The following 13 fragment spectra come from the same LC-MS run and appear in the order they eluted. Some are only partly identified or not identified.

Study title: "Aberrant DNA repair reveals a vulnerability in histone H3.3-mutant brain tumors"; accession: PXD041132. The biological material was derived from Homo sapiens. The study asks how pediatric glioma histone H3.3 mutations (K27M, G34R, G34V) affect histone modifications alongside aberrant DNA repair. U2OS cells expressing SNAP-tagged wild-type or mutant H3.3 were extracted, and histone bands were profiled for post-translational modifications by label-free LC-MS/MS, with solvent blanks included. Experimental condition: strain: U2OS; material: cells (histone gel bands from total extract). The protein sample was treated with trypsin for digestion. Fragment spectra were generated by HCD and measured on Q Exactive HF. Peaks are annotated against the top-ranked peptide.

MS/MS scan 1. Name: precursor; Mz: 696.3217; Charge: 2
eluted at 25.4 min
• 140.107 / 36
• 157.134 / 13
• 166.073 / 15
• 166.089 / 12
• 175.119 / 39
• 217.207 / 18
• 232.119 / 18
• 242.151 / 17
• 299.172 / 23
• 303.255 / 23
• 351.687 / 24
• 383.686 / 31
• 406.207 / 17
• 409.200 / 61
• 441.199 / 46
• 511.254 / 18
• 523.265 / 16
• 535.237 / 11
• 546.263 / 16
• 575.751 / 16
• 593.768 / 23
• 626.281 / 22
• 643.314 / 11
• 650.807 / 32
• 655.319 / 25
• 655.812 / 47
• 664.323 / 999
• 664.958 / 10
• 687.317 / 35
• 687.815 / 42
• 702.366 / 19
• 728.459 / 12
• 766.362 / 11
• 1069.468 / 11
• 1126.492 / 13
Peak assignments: y1 (175.119) | y4 (406.207) | y7 (766.362) | y7(2+) (383.686) | y8(2+) (441.199) | y11(2+) (575.751) | b2 (242.151) | b3 (299.172) | b5 (511.254) | b6 (626.281) | y5-H2O (535.237) | y6-CH4SO (546.263) | y7-CH4SO (702.366) | y7-CH4SO(2+) (351.687) | y8-CH4SO(2+) (409.200) | a1 (157.134) | precursor-CH4SO(2+) (664.323) | precursor-H2O(2+) (687.317) | precursor-NH3(2+) (687.815)
Match: K(+56.03)GGPDDRGM(+15.99)GSSR
Confidence: 0.80
Could also be: (+56.03)-KGGPDDRGM(+15.99)GSSR (prob. 0.10)
Same sequence; the site is what is uncertain.

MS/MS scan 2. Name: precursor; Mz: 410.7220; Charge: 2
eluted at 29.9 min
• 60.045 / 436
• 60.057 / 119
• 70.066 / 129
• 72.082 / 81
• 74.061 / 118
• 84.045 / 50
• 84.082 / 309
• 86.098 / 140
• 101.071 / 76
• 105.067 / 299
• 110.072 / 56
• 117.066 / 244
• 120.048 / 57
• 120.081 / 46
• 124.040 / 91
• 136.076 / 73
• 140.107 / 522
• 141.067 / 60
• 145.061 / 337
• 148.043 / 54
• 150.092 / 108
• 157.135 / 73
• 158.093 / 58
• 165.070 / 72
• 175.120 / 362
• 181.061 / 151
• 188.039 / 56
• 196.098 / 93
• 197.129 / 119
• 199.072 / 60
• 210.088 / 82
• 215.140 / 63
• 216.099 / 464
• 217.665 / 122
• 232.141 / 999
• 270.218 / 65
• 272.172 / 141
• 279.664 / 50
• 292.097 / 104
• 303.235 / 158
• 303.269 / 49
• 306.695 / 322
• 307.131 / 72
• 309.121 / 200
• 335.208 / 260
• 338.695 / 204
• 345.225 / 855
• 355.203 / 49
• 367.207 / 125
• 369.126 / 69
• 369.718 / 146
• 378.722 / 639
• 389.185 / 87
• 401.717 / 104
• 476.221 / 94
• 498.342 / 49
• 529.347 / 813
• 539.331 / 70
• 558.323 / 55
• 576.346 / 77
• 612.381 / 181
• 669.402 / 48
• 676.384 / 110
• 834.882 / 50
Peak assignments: y1 (175.120) | y2 (232.141) | y3 (345.225) | y4 (529.347) | y5 (676.384) | y5(2+) (338.695) | y6(2+) (367.207) | b2 (145.061) | b3 (292.097) | b4 (476.221) | y1-NH3 (158.093) | y5-CH4SO (612.381) | y5-CH4SO(2+) (306.695) | y6-CH4SO (669.402) | y6-CH4SO(2+) (335.208) | a1 (60.045) | a2 (117.066) | precursor-CH4SO(2+) (378.722) | precursor-H2O(2+) (401.717) | internal GM(+15.99)K(+56.03) (389.185) | imm. L/I (86.098)
Match: SGM(+15.99)K(+56.03)IGR
Confidence: 0.90

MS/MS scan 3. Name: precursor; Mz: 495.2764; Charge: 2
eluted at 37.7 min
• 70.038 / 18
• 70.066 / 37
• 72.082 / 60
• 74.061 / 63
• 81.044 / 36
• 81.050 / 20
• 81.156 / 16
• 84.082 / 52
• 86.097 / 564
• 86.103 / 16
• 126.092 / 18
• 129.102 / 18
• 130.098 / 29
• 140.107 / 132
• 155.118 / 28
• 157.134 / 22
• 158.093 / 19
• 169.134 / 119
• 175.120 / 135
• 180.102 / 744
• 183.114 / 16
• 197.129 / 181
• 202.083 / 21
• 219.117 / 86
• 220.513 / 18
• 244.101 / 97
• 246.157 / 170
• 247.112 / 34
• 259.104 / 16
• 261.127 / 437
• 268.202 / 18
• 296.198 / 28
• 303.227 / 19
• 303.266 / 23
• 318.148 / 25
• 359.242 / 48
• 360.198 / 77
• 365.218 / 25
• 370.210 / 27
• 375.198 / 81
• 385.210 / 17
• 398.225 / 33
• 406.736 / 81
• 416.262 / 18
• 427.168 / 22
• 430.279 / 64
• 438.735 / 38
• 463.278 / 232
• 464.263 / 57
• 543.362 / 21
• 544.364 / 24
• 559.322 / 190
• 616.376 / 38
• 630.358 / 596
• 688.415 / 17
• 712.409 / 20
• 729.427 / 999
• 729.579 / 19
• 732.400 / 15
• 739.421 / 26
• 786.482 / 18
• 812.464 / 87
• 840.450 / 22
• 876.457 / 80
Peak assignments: y1 (175.120) | y2 (246.157) | y3 (375.198) | y4 (559.322) | y5 (630.358) | y6 (729.427) | y6(2+) (365.218) | y7 (876.457) | y7(2+) (438.735) | b2 (261.127) | b3 (360.198) | y1-NH3 (158.093) | y7-CH4SO (812.464) | y7-CH4SO(2+) (406.736) | b2-CH4SO (197.129) | b3-CH4SO (296.198) | precursor-CH4SO(2+) (463.278) | internal M(+15.99)V-CO (219.117) | internal M(+15.99)V (247.112) | internal M(+15.99)VA (318.148) | internal AK(+56.03)E (385.210) | imm. V (72.082) | imm. L/I (86.097)
Match: LM(+15.99)VAK(+56.03)EAR
Confidence: 0.90

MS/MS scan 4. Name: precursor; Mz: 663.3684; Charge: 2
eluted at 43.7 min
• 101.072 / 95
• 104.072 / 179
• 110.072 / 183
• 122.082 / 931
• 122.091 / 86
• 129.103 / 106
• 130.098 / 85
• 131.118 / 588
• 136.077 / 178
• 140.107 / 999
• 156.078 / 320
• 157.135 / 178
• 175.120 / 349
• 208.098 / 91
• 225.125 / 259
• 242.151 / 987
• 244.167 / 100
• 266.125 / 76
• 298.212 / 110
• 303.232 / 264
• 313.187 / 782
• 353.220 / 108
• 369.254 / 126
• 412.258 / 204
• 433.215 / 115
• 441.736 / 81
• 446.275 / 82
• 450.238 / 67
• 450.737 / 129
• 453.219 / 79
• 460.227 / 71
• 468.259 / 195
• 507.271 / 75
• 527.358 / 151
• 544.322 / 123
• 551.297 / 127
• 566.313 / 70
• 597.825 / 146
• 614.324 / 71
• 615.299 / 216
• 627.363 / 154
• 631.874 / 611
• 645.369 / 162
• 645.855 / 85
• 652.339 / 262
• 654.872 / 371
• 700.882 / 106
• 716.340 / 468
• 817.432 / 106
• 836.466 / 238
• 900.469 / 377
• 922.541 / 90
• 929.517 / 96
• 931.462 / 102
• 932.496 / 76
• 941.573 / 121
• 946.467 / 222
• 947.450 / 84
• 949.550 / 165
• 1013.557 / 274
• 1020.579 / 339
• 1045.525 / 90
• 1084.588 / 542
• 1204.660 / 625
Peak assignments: y1 (156.078) | y3 (468.259) | y4 (615.299) | y5 (716.340) | y6 (900.469) | y6(2+) (450.737) | y7 (1013.557) | y7(2+) (507.271) | y8 (1084.588) | b2 (242.151) | b3 (313.187) | y2-H2O (266.125) | y4-CH4SO (551.297) | y6-CH4SO (836.466) | y6-H2O(2+) (441.736) | y7-CH4SO (949.550) | y9-H2O(2+) (597.825) | b2-NH3 (225.125) | internal ALK(+56.03) (369.254) | internal K(+56.03)TM(+15.99) (433.215) | internal M(+15.99)K(+56.03)Q (460.227) | imm. Q (101.072) | imm. H (110.072)
Match: LQALK(+56.03)TM(+15.99)K(+56.03)QH
Confidence: 0.90

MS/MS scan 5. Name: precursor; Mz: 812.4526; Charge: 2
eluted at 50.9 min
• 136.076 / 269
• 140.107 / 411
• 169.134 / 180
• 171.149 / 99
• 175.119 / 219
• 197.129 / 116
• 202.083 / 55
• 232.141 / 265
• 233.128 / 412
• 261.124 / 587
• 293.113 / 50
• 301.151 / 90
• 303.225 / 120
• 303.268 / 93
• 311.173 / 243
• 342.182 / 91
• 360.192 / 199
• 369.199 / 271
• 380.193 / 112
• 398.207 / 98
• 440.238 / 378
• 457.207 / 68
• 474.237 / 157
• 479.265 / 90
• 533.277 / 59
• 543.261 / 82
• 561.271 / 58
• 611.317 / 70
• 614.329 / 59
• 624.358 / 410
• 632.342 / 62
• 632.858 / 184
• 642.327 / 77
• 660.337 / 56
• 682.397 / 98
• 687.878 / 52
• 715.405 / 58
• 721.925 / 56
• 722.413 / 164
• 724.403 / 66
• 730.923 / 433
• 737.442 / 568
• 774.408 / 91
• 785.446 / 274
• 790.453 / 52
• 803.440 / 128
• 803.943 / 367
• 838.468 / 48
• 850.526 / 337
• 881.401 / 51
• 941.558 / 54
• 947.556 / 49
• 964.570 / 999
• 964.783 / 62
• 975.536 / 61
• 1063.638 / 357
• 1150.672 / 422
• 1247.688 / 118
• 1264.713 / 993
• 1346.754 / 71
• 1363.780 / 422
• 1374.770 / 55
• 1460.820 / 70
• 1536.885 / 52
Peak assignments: y1 (175.119) | y2 (232.141) | y3 (369.199) | y4 (440.238) | y5 (624.358) | y6 (737.442) | y7 (850.526) | y8 (964.570) | y9 (1063.638) | y10 (1150.672) | y11 (1264.713) | y11(2+) (632.858) | y12 (1363.780) | y12(2+) (682.397) | y13(2+) (730.923) | b2 (261.124) | b3 (360.192) | b4 (474.237) | b5 (561.271) | b6 (660.337) | y11-NH3 (1247.688) | y12-NH3 (1346.754) | y13-NH3(2+) (722.413) | b3-H2O (342.182) | b4-NH3 (457.207) | b5-H2O (543.261) | b6-H2O (642.327) | b12-H2O(2+) (687.878) | a2 (233.128) | a6 (632.342) | precursor-H2O(2+) (803.440) | precursor-NH3(2+) (803.943) | internal PV-CO (169.134) | internal PV (197.129) | internal NS (202.083) | internal VNS (301.151) | internal PVN (311.173) | internal PVNSVN (611.317) | imm. Y (136.076)
Match: YPVNSVNILK(+56.03)AHGR
Confidence: 0.90

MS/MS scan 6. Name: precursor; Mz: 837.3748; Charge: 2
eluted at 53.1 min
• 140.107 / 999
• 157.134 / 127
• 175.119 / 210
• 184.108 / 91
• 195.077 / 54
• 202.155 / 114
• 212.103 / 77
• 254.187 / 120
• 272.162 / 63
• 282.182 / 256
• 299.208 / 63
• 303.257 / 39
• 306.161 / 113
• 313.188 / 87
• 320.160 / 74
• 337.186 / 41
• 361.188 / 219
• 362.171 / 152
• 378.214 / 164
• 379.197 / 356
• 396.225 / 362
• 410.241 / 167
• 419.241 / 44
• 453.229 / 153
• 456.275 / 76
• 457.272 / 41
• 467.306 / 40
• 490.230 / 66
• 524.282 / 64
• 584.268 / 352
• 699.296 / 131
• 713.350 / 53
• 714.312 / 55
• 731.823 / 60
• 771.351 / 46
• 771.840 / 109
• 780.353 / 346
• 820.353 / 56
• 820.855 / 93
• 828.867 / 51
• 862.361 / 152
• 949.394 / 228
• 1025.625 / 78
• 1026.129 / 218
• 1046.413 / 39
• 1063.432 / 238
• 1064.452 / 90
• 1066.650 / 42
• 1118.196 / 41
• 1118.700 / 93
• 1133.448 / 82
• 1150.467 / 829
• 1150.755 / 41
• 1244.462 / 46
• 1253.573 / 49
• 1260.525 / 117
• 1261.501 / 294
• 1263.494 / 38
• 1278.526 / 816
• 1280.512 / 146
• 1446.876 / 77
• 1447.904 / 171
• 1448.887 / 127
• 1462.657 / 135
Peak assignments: y1 (175.119) | y2 (306.161) | y3 (453.229) | y4 (584.268) | y5 (699.296) | y6 (862.361) | y7 (949.394) | y8 (1063.432) | y9 (1150.467) | y10 (1278.526) | y11 (1462.657) | y11(2+) (731.823) | y12(2+) (780.353) | b2 (212.103) | b3 (396.225) | b4 (524.282) | y8-NH3 (1046.413) | y9-NH3 (1133.448) | y10-H2O (1260.525) | y10-NH3 (1261.501) | y12-H2O(2+) (771.351) | y12-NH3(2+) (771.840) | b2-NH3 (195.077) | b3-H2O (378.214) | b3-NH3 (379.197) | a2 (184.108) | precursor-NH3(2+) (828.867) | internal PK(+56.03)-CO (254.187) | internal PK(+56.03) (282.182) | internal K(+56.03)Q (313.188) | internal PK(+56.03)Q (410.241)
Match: NPK(+56.03)QSNSYDMFMR
Confidence: 0.90

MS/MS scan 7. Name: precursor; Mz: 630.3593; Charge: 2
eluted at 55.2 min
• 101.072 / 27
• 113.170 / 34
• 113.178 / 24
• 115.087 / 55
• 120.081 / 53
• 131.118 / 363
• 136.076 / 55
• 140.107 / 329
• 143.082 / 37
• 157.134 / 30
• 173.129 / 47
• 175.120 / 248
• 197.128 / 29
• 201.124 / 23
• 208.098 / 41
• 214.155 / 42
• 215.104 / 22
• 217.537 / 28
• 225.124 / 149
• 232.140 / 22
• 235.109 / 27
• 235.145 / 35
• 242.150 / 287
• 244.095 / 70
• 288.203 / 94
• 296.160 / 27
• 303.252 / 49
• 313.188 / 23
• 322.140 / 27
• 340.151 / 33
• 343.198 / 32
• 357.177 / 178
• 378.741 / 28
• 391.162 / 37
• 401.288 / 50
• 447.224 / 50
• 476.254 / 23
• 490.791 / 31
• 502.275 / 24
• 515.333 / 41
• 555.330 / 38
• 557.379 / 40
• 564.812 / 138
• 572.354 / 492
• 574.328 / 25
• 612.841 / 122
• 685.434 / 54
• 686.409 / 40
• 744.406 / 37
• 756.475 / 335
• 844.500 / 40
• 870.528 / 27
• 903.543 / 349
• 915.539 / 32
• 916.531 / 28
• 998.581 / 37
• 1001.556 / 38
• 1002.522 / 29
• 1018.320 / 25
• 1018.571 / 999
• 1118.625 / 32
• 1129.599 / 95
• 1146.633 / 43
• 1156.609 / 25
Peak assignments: y1 (175.120) | y2 (288.203) | y3 (401.288) | y4 (515.333) | y5 (572.354) | y6 (756.475) | y6(2+) (378.741) | y7 (903.543) | y8 (1018.571) | y9 (1146.633) | b2 (242.150) | b3 (357.177) | y5-NH3 (555.330) | y9-NH3 (1129.599) | y9-H2O(2+) (564.812) | b2-NH3 (225.124) | b3-NH3 (340.151) | a2 (214.155) | internal QD (244.095) | internal QDF (391.162) | internal DFK(+56.03) (447.224) | imm. Q (101.072) | imm. F (120.081)
Match: LQDFK(+56.03)GNILR
Confidence: 0.90

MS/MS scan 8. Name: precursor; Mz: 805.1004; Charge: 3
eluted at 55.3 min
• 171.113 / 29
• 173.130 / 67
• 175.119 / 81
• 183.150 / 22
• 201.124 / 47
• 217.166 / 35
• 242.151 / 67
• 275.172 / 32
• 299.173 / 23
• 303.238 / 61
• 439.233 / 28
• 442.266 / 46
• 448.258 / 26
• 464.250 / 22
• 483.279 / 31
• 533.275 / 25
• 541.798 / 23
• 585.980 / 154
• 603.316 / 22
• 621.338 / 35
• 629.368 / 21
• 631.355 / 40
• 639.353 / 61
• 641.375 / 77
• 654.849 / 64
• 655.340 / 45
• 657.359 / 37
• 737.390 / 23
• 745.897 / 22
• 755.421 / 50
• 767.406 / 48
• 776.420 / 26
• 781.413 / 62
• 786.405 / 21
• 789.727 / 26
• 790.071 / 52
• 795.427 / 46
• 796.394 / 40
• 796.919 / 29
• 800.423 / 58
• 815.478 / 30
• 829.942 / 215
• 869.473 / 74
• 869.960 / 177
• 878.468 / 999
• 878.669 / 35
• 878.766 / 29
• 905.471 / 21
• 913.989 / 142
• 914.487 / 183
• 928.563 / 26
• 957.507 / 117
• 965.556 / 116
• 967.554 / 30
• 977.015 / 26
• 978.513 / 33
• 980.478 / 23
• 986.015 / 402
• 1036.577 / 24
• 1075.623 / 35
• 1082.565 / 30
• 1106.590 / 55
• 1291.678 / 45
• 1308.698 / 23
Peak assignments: y1 (175.119) | y9 (1082.565) | y9(2+) (541.798) | y11 (1308.698) | y11(2+) (654.849) | y14(2+) (781.413) | y15(2+) (829.942) | y16(2+) (878.468) | y17(2+) (913.989) | y18(2+) (957.507) | y19(2+) (986.015) | y21(2+) (1106.590) | b2 (201.124) | b4 (442.266) | b7 (657.359) | y9-NH3(2+) (533.275) | y11-NH3 (1291.678) | y16-H2O(2+) (869.473) | y16-NH3(2+) (869.960) | y17-NH3(2+) (905.471) | y19-H2O(2+) (977.015) | b7-H2O (639.353) | b8-NH3 (737.390) | a2 (173.130) | a7 (629.368) | internal LG (171.113) | internal GK(+56.03) (242.151) | internal GK(+56.03)G (299.173) | internal PPGPV (448.258) | y17(2+)+i (914.487)
Match: SLGK(+56.03)GSAPPGPVPEGSIRIYSMR as its M+1 isotope
Confidence: 0.40

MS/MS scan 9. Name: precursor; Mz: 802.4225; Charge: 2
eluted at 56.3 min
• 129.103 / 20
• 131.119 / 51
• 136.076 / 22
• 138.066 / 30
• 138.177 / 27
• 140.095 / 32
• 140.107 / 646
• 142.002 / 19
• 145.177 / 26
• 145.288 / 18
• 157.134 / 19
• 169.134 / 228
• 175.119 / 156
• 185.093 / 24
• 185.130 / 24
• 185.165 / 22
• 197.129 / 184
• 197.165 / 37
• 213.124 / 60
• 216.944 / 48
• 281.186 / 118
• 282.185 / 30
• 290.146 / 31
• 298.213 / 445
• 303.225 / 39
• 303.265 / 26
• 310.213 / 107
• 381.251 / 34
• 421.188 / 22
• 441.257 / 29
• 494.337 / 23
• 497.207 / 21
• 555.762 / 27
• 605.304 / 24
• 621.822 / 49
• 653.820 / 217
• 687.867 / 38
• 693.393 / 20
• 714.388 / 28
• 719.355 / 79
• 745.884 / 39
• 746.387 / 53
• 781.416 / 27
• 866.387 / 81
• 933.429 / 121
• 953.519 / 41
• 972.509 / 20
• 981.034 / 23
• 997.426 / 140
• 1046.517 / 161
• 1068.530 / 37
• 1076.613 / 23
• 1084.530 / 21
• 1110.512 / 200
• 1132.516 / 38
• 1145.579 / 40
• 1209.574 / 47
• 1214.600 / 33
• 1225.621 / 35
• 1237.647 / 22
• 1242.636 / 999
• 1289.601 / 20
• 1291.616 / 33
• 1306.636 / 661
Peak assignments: y1 (175.119) | y2 (290.146) | y3 (421.188) | y4 (605.304) | y5 (719.355) | y6 (866.387) | y7 (997.426) | y8 (1110.512) | y8(2+) (555.762) | y9 (1209.574) | y10 (1306.636) | y10(2+) (653.820) | y11(2+) (745.884) | b2 (298.213) | b4 (494.337) | y7-CH4SO (933.429) | y8-CH4SO (1046.517) | y9-CH4SO (1145.579) | y10-CH4SO (1242.636) | y10-NH3 (1289.601) | y10-CH4SO(2+) (621.822) | b2-NH3 (281.186) | internal PVL (310.213) | internal K(+56.03)PV (381.251) | internal PVLM (441.257) | y11(2+)+i (746.387)
Match: IK(+56.03)PVLMM(+15.99)NK(+56.03)MDR
Confidence: 0.85

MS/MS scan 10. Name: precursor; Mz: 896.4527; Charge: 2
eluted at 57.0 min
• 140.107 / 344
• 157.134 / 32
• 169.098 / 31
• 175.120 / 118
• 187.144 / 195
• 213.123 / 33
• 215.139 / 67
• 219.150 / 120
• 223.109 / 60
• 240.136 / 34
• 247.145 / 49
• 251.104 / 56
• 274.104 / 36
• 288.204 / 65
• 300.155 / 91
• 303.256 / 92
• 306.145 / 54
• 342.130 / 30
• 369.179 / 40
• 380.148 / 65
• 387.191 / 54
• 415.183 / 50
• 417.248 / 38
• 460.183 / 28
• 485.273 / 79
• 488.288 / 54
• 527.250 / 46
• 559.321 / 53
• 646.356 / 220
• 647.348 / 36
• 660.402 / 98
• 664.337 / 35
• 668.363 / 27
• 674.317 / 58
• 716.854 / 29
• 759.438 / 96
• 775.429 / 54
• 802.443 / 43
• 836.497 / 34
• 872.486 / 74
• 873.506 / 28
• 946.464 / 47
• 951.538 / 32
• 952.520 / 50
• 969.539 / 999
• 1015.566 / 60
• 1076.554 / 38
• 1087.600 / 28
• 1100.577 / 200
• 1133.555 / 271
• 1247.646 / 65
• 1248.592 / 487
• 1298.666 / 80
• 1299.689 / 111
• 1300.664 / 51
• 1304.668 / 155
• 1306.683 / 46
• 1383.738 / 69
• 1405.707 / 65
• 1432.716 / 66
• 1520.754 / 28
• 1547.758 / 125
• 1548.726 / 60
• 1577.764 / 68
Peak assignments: y5 (660.402) | y6 (775.429) | y7 (872.486) | y8 (969.539) | y8(2+) (485.273) | y9 (1100.577) | y10 (1247.646) | y11 (1304.668) | y12 (1405.707) | y13 (1520.754) | y14 (1577.764) | b2 (215.139) | b4 (387.191) | y8-NH3 (952.520) | b4-H2O (369.179) | b6-H2O (527.250) | b7-H2O (674.317) | a2 (187.144) | internal GDT (274.104) | internal DK(+56.03) (300.155) | internal TGF (306.145)
Match: TLGDTGFMPPDK(+56.03)ITRS
Confidence: 0.90

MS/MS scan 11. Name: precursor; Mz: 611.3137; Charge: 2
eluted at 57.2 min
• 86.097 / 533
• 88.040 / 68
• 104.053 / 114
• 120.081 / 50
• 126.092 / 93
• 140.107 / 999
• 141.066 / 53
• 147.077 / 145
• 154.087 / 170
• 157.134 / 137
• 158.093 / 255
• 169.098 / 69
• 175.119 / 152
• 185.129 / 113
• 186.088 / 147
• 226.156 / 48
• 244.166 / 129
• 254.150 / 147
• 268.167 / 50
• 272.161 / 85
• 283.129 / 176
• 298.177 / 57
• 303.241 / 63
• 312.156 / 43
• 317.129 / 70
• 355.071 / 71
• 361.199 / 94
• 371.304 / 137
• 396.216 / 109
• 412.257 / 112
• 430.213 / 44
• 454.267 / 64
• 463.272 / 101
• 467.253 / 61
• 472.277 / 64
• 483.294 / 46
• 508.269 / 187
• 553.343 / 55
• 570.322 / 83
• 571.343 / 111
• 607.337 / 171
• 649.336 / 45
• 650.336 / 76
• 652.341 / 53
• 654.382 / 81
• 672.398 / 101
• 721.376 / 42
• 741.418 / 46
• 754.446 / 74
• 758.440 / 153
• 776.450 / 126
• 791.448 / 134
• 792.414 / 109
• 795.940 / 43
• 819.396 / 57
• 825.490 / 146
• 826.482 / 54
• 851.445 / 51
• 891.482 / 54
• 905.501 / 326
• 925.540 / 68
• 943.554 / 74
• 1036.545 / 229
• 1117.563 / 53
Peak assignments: y1 (175.119) | y2 (361.199) | y3 (508.269) | y4 (607.337) | y6 (905.501) | y7 (1036.545) | b2 (186.088) | b3 (317.129) | a2 (158.093) | internal MNK(+56.03) (430.213) | imm. M (104.053) | imm. F (120.081)
Match: NAMNK(+56.03)VFWR
Confidence: 0.90

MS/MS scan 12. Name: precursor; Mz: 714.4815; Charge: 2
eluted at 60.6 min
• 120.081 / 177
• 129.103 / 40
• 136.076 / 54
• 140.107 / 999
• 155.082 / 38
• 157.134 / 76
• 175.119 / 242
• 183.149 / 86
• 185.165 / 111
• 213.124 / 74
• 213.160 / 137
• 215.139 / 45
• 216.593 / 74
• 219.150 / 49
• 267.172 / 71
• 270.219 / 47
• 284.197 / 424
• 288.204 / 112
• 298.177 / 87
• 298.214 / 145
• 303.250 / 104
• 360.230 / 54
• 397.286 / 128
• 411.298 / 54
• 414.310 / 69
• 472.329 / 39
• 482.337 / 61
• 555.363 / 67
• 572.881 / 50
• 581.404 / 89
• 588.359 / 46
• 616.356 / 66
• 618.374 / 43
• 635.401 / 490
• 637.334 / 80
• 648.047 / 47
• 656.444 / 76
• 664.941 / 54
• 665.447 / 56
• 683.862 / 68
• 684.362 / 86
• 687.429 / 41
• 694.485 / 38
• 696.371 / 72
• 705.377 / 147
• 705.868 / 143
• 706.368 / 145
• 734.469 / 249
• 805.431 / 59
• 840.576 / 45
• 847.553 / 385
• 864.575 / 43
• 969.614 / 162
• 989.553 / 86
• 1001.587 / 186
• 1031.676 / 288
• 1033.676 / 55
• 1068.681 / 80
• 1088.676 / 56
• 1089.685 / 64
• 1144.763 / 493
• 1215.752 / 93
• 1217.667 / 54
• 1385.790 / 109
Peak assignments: y1 (175.119) | y2 (288.204) | y5 (635.401) | y6 (734.469) | y7 (847.553) | y8 (1031.676) | y9 (1144.763) | y9(2+) (572.881) | y10(2+) (664.941) | b2 (284.197) | b3 (397.286) | b4 (581.404) | b5 (694.485) | y5-NH3 (618.374) | b2-NH3 (267.172) | internal LK(+56.03)I (411.298) | internal K(+56.03)LK(+56.03) (482.337) | y10(2+)+i (665.447)
Match: VK(+56.03)LK(+56.03)IVPHLLR
Confidence: 0.90

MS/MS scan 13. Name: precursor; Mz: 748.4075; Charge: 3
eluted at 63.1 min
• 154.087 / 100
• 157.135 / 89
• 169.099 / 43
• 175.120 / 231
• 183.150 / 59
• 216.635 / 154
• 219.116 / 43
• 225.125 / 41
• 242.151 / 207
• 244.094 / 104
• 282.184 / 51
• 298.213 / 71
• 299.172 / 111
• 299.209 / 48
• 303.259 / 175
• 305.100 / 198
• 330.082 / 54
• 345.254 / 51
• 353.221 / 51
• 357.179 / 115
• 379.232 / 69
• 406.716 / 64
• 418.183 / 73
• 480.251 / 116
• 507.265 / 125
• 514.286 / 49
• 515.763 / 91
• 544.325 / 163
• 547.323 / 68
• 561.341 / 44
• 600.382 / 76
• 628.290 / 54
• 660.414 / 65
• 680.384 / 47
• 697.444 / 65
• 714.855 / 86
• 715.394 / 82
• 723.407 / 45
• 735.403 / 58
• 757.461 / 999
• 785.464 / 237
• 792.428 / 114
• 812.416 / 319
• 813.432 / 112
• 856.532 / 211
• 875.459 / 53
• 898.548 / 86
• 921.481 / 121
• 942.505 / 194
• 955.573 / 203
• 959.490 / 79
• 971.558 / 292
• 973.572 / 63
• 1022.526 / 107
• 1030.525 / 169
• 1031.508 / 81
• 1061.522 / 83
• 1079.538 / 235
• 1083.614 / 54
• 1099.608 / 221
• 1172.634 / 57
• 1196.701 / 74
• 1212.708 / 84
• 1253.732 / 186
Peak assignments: y1 (175.120) | y5 (547.323) | y6 (660.414) | y7 (757.461) | y7(2+) (379.232) | y8 (856.532) | y9 (971.558) | y10 (1099.608) | y11 (1212.708) | b2 (298.213) | b7 (812.416) | b7(2+) (406.716) | b8 (959.490) | b8(2+) (480.251) | b9 (1030.525) | b9(2+) (515.763) | internal AF (219.116) | internal LQ (242.151) | internal QD (244.094) | internal LQD (357.179)
Match: IK(+56.03)AQDEAFALQDVPLSSVVR as its M+1 isotope
Confidence: 0.90